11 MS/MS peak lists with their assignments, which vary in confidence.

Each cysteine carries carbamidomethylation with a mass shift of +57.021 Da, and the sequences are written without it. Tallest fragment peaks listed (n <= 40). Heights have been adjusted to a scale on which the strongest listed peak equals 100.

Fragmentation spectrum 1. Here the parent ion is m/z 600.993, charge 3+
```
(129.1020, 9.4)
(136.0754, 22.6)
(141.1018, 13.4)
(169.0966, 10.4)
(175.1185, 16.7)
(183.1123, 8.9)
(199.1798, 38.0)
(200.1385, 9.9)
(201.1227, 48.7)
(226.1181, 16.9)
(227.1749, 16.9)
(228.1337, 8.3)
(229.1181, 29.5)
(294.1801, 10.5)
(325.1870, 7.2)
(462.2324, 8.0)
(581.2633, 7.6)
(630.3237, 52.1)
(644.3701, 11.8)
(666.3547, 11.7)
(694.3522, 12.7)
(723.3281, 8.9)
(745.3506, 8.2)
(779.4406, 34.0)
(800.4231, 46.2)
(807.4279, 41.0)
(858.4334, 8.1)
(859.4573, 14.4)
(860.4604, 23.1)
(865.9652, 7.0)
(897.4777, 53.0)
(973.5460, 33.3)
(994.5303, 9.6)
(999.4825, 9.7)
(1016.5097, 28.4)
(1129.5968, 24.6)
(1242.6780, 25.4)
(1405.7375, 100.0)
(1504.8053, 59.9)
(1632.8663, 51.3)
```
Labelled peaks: no assignments
Top hit: unknown

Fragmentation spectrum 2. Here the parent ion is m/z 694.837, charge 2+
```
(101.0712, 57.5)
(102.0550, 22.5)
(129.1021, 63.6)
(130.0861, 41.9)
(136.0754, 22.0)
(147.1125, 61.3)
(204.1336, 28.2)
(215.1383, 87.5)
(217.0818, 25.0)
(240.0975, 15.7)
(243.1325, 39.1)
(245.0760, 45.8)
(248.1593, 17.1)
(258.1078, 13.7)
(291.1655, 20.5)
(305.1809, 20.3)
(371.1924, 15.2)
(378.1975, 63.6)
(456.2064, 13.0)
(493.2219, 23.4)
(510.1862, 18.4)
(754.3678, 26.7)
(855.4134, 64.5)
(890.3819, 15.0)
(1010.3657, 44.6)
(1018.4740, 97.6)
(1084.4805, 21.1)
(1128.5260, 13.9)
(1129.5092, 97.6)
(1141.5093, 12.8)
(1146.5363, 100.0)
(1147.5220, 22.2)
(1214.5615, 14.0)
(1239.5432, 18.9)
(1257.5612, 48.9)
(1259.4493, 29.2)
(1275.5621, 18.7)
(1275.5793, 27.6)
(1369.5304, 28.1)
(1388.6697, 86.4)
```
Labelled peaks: 147.1125 y1 +K, 248.1593 y2 +T, 305.1809 y3 +G, 456.2064 y4 +E[Cation:Na], 754.3678 y7 +NAI, 855.4134 y8 +T, 1018.4740 y9 +Y, 1146.5363 y10 +Q, 1275.5793 y11 +E, 243.1325 b2 +LE, 371.1924 b3 +Q, 1084.4805 b9, 1141.5093 b10 +G, 129.1021 y1-H2O, 130.0861 y1-NH3, 1128.5260 y10-H2O, 1129.5092 y10-NH3, 1257.5612 y11-H2O, 215.1383 a2, 1388.6697 prec, 240.0975 EQ-H2O internal, 258.1078 EQ internal, 101.0712 Q immonium, 102.0550 E immonium, 136.0754 Y immonium
Top hit: LEQYTNAIEGTK with a sodium ion in place of a proton (+21.982 Da); the site is not settled (90%)
From protein: Non-muscle caldesmon (Cald1, Q62736)

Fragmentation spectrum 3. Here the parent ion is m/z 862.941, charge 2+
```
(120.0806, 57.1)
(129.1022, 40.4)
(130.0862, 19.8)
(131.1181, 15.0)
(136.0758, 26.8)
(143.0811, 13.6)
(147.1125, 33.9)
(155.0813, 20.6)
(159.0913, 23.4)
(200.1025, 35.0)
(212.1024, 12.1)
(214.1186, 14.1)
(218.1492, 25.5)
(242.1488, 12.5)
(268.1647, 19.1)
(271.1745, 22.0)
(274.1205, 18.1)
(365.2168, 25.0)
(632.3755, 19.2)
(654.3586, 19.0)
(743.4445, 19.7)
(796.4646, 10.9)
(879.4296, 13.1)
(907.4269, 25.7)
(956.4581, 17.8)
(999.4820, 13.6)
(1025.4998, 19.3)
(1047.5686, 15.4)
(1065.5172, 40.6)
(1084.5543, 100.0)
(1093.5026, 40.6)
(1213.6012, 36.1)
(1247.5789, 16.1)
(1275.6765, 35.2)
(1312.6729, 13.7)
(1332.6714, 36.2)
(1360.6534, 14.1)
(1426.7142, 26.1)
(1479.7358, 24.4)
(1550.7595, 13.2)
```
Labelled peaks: 147.1125 y1 +K, 218.1492 y2 +A, 365.2168 y3 +F, 632.3755 y6 +PGL, 1213.6012 y10, 1312.6729 y11 +V, 1426.7142 y12 +N, 143.0811 b2 +AA, 200.1025 b3 +G, 907.4269 b9, 1093.5026 b10 +W, 1247.5789 b12 +PG, 1360.6534 b13 +L, 129.1022 y1-H2O, 130.0862 y1-NH3, 879.4296 a9, 1065.5172 a10, 1332.6714 a13, 155.0813 PG internal, 214.1186 VN internal, 268.1647 PGL internal, 120.0806 F immonium, 159.0913 W immonium
Top hit: AAGVNVEPFWPGLFAK and a sodium ion in place of a proton (+21.982 Da), position not fixed by the fragments (90%)

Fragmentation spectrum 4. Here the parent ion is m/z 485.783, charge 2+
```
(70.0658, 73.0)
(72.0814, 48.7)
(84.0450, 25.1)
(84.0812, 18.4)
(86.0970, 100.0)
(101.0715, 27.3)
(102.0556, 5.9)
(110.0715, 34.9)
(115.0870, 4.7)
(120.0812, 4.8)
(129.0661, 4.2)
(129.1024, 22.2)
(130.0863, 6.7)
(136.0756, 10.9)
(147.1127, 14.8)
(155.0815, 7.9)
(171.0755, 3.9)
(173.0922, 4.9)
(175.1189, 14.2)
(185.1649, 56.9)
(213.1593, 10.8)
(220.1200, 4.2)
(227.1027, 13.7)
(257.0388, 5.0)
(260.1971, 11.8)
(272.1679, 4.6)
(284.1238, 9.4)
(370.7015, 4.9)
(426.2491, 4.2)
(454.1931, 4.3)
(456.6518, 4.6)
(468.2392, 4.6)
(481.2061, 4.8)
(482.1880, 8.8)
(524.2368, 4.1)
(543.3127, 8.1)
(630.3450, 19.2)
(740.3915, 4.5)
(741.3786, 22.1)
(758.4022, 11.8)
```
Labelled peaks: 147.1127 y1 +K, 260.1971 y2 +L, 543.3127 y5 +GPE, 630.3450 y6 +S, 758.4022 y7 +Q, 213.1593 b2 +LV, 129.1024 y1-H2O, 130.0863 y1-NH3, 740.3915 y7-H2O, 741.3786 y7-NH3, 370.7015 y7-H2O++, 185.1649 a2, 155.0815 GP internal, 227.1027 PE internal, 284.1238 GPE internal, 70.0658 P immonium, 72.0814 V immonium, 84.0450 E-H2O immonium, 84.0812 K-NH3 immonium, 86.0970 L/I immonium, 101.0715 Q immonium, 102.0556 E immonium
Top hit: LVQSGPELK (99%)
Chemical formula: C43H75N11O14 | Peptide ends: one end was not made by the enzyme

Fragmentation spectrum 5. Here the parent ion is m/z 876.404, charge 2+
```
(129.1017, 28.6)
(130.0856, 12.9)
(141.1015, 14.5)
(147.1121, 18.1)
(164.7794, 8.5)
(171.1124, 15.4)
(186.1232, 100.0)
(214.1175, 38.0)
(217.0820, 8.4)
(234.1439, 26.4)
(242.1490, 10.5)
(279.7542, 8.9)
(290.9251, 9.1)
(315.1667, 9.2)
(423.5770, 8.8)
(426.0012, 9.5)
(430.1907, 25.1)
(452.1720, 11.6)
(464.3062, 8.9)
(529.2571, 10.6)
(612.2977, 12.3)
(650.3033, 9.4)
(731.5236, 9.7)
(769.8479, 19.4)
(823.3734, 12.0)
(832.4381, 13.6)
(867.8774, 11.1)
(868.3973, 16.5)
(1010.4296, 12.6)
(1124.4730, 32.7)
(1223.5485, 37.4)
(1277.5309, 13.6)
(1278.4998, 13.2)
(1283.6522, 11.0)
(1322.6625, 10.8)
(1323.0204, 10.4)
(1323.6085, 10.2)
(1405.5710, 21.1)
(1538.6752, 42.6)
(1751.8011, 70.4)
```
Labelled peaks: 147.1121 y1 +K, 234.1439 y2 +S, 612.2977 y6, 1010.4296 y9 +TCH, 1124.4730 y10 +N, 1223.5485 y11 +V, 1538.6752 y14 +TDV, 769.8479 y14++, 214.1175 b2 +NV, 315.1667 b3 +T, 430.1907 b4 +D, 529.2571 b5 +V, 1277.5309 b11, 1405.5710 b13 +AG, 129.1017 y1-H2O, 130.0856 y1-NH3, 186.1232 a2, 867.8774 prec-NH3++, 1751.8011 prec, 171.1124 GI internal, 217.0820 TD internal, 242.1490 AGI internal
Top hit: NVTDVVNTCHDAGISK and a sodium ion in place of a proton (+21.982 Da), position not fixed by the fragments (90%)
From protein: RNA-splicing ligase RtcB homolog (Rtcb, Q6AYT3)

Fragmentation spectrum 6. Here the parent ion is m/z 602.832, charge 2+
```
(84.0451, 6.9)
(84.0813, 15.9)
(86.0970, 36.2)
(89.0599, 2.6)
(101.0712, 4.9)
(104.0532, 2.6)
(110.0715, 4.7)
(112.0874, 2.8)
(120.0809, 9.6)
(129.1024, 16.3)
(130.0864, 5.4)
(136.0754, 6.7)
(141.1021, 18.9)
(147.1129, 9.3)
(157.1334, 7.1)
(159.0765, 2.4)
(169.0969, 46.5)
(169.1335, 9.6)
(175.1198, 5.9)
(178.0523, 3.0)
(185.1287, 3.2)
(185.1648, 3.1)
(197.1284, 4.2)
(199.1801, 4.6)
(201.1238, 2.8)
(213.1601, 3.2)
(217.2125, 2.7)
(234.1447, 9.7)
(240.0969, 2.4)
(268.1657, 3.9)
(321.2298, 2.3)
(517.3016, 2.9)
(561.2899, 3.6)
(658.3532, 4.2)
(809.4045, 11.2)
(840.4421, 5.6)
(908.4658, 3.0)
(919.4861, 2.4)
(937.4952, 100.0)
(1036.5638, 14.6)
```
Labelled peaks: 147.1129 y1 +K, 234.1447 y2 +S, 840.4421 y8, 937.4952 y9 +P, 1036.5638 y10 +V, 169.0969 b2 +AP, 268.1657 b3 +V, 129.1024 y1-H2O, 130.0864 y1-NH3, 919.4861 y9-H2O, 141.1021 a2, 157.1334 LA-CO internal, 159.0765 AS internal, 169.1335 PV-CO internal, 185.1287 LA internal, 197.1284 PV internal, 84.0813 K-NH3 immonium, 86.0970 L/I immonium
Top hit: APVPASELLASK + a sodium ion in place of a proton (+21.982 Da) (site open) (40%)

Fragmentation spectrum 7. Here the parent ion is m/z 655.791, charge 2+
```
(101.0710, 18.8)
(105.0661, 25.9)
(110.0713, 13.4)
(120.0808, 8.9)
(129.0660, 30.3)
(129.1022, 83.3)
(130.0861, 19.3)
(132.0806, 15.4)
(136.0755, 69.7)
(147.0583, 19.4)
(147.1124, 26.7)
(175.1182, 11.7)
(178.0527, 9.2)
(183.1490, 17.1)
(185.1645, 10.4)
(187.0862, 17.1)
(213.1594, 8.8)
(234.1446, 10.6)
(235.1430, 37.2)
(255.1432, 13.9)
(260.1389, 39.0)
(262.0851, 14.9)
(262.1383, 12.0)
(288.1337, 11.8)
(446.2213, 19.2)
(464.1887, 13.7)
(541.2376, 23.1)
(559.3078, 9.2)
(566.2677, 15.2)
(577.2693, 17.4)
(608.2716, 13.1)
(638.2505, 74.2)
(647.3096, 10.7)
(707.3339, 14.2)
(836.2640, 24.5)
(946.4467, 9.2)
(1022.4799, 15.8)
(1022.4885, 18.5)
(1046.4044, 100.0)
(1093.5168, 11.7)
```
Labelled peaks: 147.1124 y1 +K, 234.1446 y2 +S, 608.2716 y6, 707.3339 y7 +V, 129.1022 y1-H2O, 130.0861 y1-NH3, 101.0710 Q immonium
Top hit: SCQDIVAGDMSK (75%)

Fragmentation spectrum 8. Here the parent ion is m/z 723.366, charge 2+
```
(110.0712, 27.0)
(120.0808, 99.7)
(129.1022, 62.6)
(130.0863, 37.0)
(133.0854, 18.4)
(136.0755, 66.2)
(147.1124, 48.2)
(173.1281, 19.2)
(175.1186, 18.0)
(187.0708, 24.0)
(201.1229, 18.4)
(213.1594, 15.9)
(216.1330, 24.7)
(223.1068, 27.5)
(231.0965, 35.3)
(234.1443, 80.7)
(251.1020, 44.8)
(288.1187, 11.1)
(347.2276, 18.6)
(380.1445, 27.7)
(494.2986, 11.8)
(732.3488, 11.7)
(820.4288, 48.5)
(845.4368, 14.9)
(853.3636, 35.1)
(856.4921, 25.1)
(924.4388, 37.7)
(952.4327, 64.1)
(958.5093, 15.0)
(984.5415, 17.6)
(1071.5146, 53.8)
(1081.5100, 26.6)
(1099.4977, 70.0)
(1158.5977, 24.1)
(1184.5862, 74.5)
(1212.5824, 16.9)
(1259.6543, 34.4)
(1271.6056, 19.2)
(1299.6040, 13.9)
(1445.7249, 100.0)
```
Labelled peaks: no assignments
Top hit: unknown

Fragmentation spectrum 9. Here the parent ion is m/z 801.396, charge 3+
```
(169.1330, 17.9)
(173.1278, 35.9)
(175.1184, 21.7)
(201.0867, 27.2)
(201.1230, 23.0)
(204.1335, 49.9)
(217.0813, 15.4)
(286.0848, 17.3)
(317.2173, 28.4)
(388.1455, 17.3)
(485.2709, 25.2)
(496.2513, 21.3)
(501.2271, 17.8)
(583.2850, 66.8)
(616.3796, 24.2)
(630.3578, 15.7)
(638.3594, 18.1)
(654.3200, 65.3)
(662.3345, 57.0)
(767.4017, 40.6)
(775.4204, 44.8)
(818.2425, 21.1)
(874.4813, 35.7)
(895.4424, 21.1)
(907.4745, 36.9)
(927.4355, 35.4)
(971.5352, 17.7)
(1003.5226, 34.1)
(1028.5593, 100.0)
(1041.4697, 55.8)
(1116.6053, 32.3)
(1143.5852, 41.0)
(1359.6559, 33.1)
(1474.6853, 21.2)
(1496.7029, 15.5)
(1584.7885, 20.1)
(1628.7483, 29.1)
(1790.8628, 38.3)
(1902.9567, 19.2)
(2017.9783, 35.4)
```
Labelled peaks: 204.1335 y2 +GK, 317.2173 y3 +L, 662.3345 y6 +SEE, 775.4204 y7 +L, 874.4813 y8 +V, 971.5352 y9 +P, 1028.5593 y10 +G, 201.1230 b2 +LS, 501.2271 b5 +NAD, 173.1278 a2, 388.1455 SNAD internal
Top hit: LSNADIHGVHSENGPVLSEELGK (90%)
Chemical formula: C102H164N30O37

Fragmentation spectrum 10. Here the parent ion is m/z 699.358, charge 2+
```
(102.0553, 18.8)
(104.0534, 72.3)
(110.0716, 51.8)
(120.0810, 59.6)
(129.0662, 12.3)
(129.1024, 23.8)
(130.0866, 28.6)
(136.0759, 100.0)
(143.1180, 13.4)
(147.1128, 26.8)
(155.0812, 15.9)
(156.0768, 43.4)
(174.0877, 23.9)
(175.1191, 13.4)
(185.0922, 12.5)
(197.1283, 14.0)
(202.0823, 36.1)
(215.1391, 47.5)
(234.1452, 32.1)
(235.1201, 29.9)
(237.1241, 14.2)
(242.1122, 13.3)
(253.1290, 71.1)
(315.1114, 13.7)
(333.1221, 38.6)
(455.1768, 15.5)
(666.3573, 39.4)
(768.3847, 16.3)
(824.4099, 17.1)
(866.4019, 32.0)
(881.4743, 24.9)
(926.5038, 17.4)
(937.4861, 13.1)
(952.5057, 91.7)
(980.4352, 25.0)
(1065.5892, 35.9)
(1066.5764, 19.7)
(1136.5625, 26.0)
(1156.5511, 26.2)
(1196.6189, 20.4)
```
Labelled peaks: 147.1128 y1 +K, 234.1452 y2 +S, 768.3847 y7, 881.4743 y8 +L, 952.5057 y9 +A, 1065.5892 y10 +I, 1196.6189 y11 +M, 202.0823 b2 +NS, 333.1221 b3 +M, 866.4019 b8, 980.4352 b9 +N, 129.1024 y1-H2O, 130.0866 y1-NH3, 315.1114 b3-H2O, 174.0877 a2, 104.0534 M immonium
Top hit: NSMIALVDNLASK with a sodium ion in place of a proton (+21.982 Da); the site is not settled (90%)
From protein: Unconventional myosin-Id (Myo1d, Q63357)

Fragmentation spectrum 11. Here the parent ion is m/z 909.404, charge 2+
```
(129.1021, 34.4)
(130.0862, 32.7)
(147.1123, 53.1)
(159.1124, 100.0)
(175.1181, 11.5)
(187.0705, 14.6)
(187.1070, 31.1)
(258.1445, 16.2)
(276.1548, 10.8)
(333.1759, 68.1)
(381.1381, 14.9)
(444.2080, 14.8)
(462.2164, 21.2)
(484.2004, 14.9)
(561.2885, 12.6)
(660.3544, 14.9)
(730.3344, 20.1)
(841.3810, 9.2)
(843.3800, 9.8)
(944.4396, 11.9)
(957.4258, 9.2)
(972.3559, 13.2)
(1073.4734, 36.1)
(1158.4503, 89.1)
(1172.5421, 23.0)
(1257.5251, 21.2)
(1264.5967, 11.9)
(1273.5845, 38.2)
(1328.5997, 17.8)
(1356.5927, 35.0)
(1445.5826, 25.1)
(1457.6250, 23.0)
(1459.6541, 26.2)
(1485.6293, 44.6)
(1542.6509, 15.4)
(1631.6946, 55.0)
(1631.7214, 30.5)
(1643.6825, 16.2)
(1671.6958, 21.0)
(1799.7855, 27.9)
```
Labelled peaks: 147.1123 y1 +K, 276.1548 y2 +E, 333.1759 y3 +G, 462.2164 y4 +E, 561.2885 y5 +V, 660.3544 y6 +V, 944.4396 y8 +FD[Cation:Na], 1073.4734 y9 +E, 1172.5421 y10 +V, 1273.5845 y11 +T, 1459.6541 y13 +GE, 730.3344 y13++, 1631.6946 y15 +GD, 187.1070 b2 +SV, 1158.4503 b11, 1257.5251 b12 +V, 1356.5927 b13 +V, 1485.6293 b14 +E, 1542.6509 b15 +G, 1671.6958 b16 +E, 129.1021 y1-H2O, 130.0862 y1-NH3, 258.1445 y2-H2O, 444.2080 y4-H2O, 159.1124 a2, 1328.5997 a13, 187.0705 GE internal
Top hit: SVGDGETVEFDVVEGEK + a sodium ion in place of a proton (+21.982 Da) (site open) (90%)

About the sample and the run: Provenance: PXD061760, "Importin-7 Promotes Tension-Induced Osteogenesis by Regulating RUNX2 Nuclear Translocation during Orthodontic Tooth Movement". Biological source: Rattus norvegicus. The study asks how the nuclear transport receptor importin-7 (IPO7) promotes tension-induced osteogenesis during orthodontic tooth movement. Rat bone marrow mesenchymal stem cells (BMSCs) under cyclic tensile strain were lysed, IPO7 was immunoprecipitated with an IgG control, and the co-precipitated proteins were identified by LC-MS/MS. Digestion of the proteins employed trypsin. Which instrument? Q Exactive. Processing: isotope clusters collapsed and converted to charge 1; other peaks left as measured.